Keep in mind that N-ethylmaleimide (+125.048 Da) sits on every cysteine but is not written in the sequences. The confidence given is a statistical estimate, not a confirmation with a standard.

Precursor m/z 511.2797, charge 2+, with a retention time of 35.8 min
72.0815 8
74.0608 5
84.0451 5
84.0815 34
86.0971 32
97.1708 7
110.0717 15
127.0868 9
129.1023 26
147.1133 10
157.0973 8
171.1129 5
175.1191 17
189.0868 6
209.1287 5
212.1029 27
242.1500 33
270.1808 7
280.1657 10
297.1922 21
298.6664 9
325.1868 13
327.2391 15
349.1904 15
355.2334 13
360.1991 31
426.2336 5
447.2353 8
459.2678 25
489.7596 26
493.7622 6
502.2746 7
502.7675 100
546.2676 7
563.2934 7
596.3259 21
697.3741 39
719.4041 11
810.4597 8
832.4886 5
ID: (+26)-QGITHVGQR (very likely, 90%)
Calculated mass: 1020.5465 Da; Precursor mass error: -1.6 ppm; Matched intensity: 70%; Backbone bonds with an ion: 6 of 8; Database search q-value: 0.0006; Taxon: Drosophila melanogaster; Order not fixed by the main ion series: Q1-G2, G7-Q8
Peak labels: y1+ +R at 175.1191 | y3+ +GQ at 360.1991 | y4+ +V at 459.2678 | y5+ +H at 596.3259 | y5++ at 298.6664 | y6+ +T at 697.3741 | y6++ at 349.1904 | y7+ +I at 810.4597 | b2+ +(+26)-QG at 212.1029 | b3+ +I at 325.1868 | b4+ +T at 426.2336 | b5+ +H at 563.2934 | b5-NH3+ at 546.2676 | a1+ at 127.0868 | a3+ at 297.1922 | p-H2O++ at 502.2746 | p-NH3++ at 502.7675 | int. VG-CO at 129.1023 | int. VG at 157.0973 | int. GI at 171.1129 | V immonium at 72.0815 | T immonium at 74.0608 | Q-NH3 immonium at 84.0451 | L/I immonium at 86.0971 | H immonium at 110.0717

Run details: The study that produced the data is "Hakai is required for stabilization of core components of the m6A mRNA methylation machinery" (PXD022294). Source organism: Drosophila melanogaster. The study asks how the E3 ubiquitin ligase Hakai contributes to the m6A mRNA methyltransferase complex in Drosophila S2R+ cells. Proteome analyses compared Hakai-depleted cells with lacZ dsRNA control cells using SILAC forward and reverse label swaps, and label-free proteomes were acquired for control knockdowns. Recorded for this sample: strain: S2R+; material: cells; genotype: control knockdown (lacZ dsRNA). Digested with trypsin. MS instrument: Q Exactive Plus | fragmentation: HCD.